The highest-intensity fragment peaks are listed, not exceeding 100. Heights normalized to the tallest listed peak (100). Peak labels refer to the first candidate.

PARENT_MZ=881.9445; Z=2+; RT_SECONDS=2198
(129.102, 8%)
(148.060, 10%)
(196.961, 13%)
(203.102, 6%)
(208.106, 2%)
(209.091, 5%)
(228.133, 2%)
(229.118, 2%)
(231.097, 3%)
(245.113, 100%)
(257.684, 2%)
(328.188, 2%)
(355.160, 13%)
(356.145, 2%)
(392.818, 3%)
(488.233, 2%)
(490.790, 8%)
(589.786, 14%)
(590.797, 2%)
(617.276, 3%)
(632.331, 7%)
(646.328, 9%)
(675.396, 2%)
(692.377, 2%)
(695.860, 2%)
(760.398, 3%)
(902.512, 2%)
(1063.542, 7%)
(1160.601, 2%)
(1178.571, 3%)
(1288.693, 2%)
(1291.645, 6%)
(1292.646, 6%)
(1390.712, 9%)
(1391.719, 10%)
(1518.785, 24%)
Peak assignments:
* 148.060 = y1
* 203.102 = a2
* 228.133 = int VQ
* 229.118 = int DI
* 231.097 = b2
* 245.113 = y2
* 328.188 = int VDI
* 355.160 = y3-H2O
* 356.145 = y3-NH3
* 488.233 = b4
* 589.786 = b10++
* 617.276 = b5
* 646.328 = b11++
* 695.860 = b12++
* 1063.542 = b9
* 1178.571 = b10
* 1291.645 = b11
* 1292.646 = b11 iso1
* 1390.712 = b12
* 1391.719 = b12 iso1
* 1518.785 = b13
Plausible peptides:
* TEKEEPIHVDIVQPE (prob. 99%)
Elemental formula: C77H123N19O28; Monoisotopic mass: 1761.8785 Da; Matched intensity: 79%; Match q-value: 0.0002; Taxon: Xenopus laevis; Observed mass: 1761.874 Da; Order taken from the database: T1-E2, K3-E4, P6-V9

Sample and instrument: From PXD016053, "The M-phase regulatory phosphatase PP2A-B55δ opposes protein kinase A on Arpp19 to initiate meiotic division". The sample comes from Xenopus laevis. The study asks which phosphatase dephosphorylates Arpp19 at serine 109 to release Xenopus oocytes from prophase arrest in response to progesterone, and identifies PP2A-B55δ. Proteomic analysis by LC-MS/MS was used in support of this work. Proteolysis: trypsin. Analysis was carried out on Q Exactive Plus.